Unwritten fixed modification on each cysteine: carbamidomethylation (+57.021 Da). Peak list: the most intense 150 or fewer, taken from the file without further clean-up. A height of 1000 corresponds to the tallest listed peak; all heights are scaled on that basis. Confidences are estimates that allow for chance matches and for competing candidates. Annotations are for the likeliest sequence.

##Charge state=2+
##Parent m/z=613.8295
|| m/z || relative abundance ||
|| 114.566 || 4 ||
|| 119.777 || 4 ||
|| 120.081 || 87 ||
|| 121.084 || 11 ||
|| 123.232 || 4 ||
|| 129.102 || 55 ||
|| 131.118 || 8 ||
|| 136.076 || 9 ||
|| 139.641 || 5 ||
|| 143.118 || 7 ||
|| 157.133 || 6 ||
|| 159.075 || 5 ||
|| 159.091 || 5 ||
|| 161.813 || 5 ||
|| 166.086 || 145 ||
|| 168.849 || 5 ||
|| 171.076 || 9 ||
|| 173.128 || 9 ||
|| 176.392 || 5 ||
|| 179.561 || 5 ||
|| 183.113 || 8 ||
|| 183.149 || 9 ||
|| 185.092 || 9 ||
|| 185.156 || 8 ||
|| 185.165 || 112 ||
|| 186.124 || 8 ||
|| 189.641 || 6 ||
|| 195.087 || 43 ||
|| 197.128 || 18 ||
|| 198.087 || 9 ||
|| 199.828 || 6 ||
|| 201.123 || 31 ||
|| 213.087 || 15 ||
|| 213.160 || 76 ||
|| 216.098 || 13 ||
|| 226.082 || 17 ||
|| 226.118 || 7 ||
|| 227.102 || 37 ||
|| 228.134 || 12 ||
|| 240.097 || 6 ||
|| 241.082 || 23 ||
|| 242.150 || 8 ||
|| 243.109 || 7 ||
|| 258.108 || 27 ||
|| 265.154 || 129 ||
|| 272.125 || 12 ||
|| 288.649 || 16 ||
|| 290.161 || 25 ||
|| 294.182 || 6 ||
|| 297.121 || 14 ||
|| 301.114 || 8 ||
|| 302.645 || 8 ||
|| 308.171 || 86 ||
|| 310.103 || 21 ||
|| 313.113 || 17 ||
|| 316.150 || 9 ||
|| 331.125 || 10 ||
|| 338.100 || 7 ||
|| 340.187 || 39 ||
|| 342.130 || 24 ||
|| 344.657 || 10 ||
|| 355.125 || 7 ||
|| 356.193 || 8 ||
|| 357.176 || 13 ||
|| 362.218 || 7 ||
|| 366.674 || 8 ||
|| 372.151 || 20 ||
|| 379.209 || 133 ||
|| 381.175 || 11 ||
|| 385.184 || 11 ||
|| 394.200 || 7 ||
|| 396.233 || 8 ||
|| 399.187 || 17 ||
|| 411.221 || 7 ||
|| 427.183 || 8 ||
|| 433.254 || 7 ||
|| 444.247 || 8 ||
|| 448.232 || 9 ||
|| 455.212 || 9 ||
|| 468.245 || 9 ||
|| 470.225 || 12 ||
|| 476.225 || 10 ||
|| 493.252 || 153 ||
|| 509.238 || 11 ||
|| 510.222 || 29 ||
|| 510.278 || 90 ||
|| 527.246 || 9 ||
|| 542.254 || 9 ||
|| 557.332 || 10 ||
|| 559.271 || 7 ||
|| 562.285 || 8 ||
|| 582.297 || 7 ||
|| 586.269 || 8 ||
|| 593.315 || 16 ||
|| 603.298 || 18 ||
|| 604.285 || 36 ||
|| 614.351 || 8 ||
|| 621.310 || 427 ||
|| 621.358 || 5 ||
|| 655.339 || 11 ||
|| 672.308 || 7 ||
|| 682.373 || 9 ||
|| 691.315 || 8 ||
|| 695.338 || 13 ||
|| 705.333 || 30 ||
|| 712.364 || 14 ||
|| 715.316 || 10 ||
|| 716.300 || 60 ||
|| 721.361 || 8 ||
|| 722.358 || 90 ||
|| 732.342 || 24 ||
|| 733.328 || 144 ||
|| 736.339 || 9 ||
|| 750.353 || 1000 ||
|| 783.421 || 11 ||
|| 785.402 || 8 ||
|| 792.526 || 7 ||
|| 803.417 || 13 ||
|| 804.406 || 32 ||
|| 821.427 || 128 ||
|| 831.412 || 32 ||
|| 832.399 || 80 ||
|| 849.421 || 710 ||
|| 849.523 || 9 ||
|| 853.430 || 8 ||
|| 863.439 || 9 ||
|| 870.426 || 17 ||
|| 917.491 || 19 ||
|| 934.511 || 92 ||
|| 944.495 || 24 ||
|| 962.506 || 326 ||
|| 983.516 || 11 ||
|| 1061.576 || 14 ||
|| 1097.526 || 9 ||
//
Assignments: imm. F = 120.081, imm. F 13C = 121.084, y1 = 166.086, internal VL-28 = 185.165, b2 = 195.087, internal VL = 213.160, internal QE-18 = 240.097, internal GLA = 242.150, internal NQ = 243.109, internal QE = 258.108, y2 = 265.154, b3-18 = 290.161, b6-17^2+ = 302.645, b3 = 308.171, internal GLAN = 356.193, internal QEV = 357.176, b7-18^2+ = 366.674, internal NQE = 372.151, b4 = 379.209, b5-17 = 476.225, b5 = 493.252, a6 = 593.315, b6-18 = 603.298, b6-17 = 604.285, b6 = 621.310, a7 = 722.358, b7-18 = 732.342, b7-17 = 733.328, b7 = 750.353, a8 = 821.427, b8-18 = 831.412, b8-17 = 832.399, b8 = 849.421, a9 = 934.511, b9-18 = 944.495, b9 = 962.506, b10 = 1061.576
Best hit: HGLANQEVLVF (99%)
Precursor mass error: -0.9 ppm
Matched intensity: 77%
Protein: Probable citrate synthase, mitochondrial (cts-1, P34575)
Protein positions: 303-313
Precursor neutral mass: 1225.644 Da
Residues the ladder does not order: H1-G2

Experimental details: Organism(s): Caenorhabditis elegans. Experimental condition: strain: syp-4::ha(ie29); gfp::cosa-1(meIs8); genotype: HA-tagged SYP-4, GFP-tagged COSA-1; material: meiotic nuclei from germline; time: young adult (48 hours after L1); medium: peptone-enriched nematode growth medium with E. coli OP50; treatment: bait: anti-HA antibody (SYP-4::HA); extract: anti-HA immunoprecipitation, in-gel digestion. Enzyme: chymotrypsin.